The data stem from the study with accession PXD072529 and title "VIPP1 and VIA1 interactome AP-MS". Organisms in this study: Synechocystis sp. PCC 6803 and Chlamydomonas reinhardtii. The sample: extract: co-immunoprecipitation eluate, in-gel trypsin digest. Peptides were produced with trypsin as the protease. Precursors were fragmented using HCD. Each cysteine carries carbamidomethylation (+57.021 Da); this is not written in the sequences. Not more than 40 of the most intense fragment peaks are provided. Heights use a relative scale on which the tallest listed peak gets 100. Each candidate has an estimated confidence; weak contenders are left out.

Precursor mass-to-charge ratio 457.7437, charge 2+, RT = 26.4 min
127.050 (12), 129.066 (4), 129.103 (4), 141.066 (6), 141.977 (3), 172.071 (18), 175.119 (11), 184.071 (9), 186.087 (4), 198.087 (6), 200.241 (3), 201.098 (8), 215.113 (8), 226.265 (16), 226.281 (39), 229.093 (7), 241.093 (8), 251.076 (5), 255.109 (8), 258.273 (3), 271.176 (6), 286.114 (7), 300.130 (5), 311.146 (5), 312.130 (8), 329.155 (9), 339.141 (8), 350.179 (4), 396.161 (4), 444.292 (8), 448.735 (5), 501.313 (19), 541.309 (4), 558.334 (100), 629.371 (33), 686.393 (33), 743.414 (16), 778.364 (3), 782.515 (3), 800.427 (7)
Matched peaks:
129.066 internal GA
172.071 b3
175.119 y1
186.087 internal GGA
201.098 a4
229.093 b4
271.176 y2-NH3
286.114 b5
339.141 b6-H2O
396.161 b7-H2O
444.292 y4
448.735 precursor-H2O^2
501.313 y5
541.309 y6-NH3
558.334 y6
629.371 y7
686.393 y8
743.414 y9
Best hit: GGGGGAGGGVLR (near certain)
Formula: C36H63N15O13 | Monoisotopic mass: 913.4730 Da | Share of listed intensity explained: 63% | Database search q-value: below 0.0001 | Precursor neutral mass: 913.473 Da | Residues whose order the peaks leave open: G9-L11